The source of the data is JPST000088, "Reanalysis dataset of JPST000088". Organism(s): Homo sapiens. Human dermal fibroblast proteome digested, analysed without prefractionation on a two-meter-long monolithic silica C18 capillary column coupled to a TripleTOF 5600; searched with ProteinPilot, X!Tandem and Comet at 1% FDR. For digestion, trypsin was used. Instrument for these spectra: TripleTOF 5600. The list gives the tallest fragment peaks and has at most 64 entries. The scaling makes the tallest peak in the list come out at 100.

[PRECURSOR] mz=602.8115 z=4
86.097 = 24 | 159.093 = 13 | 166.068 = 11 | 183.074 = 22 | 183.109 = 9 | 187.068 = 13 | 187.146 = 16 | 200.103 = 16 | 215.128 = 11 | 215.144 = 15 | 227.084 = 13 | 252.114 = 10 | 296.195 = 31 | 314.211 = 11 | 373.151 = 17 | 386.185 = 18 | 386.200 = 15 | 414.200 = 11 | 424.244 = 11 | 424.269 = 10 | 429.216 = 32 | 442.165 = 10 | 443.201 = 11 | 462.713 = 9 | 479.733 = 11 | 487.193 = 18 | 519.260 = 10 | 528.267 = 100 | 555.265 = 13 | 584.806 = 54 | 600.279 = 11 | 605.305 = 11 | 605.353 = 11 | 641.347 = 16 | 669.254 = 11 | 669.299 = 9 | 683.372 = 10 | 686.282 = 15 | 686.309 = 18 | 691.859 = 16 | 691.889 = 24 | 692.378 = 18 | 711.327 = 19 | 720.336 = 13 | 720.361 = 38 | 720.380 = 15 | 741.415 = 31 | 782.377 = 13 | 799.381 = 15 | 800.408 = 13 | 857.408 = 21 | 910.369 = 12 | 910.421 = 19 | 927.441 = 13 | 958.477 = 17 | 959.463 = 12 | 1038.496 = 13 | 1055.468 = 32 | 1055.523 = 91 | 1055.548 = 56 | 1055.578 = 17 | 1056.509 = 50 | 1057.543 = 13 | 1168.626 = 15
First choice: AQWGENLQVTLIPTHDTEVTR
Match probability: 99%
Formula: C105H166N30O35; Intensity explained: 54%; Bond coverage: 13 of 20; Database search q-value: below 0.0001; Observed mass: 2407.217 Da
Peak labels:
86.097 = 24 "immonium L/I" | 159.093 = 13 "immonium W" | 166.068 = 11 "none" | 183.074 = 22 "b2-NH3" | 183.109 = 9 "none" | 187.068 = 13 "none" | 187.146 = 16 "none" | 200.103 = 16 "b2" | 215.128 = 11 "none" | 215.144 = 15 "none" | 227.084 = 13 "none" | 252.114 = 10 "none" | 296.195 = 31 "none" | 314.211 = 11 "internal-VTL" | 373.151 = 17 "internal-WGE" | 386.185 = 18 "b3" | 386.200 = 15 "none" | 414.200 = 11 "internal-GENL" | 424.244 = 11 "none" | 424.269 = 10 "none" | 429.216 = 32 "y7++" | 442.165 = 10 "none" | 443.201 = 11 "b4" | 462.713 = 9 "none" | 479.733 = 11 "y8++" | 487.193 = 18 "none" | 519.260 = 10 "y9-H2O++" | 528.267 = 100 "y9++" | 555.265 = 13 "none" | 584.806 = 54 "y10++" | 600.279 = 11 "none" | 605.305 = 11 "none" | 605.353 = 11 "none" | 641.347 = 16 "y11++" | 669.254 = 11 "b6-NH3" | 669.299 = 9 "none" | 683.372 = 10 "y12-NH3++" | 686.282 = 15 "b6" | 686.309 = 18 "none" | 691.859 = 16 "y12++" | 691.889 = 24 "none" | 692.378 = 18 "none" | 711.327 = 19 "none" | 720.336 = 13 "none" | 720.361 = 38 "y6" | 720.380 = 15 "none" | 741.415 = 31 "y13++" | 782.377 = 13 "none" | 799.381 = 15 "b7" | 800.408 = 13 "none" | 857.408 = 21 "y7" | 910.369 = 12 "none" | 910.421 = 19 "b8-NH3" | 927.441 = 13 "b8" | 958.477 = 17 "y8" | 959.463 = 12 "none" | 1038.496 = 13 "y9-NH3" | 1055.468 = 32 "none" | 1055.523 = 91 "y9" | 1055.548 = 56 "none" | 1055.578 = 17 "none" | 1056.509 = 50 "none" | 1057.543 = 13 "none" | 1168.626 = 15 "y10"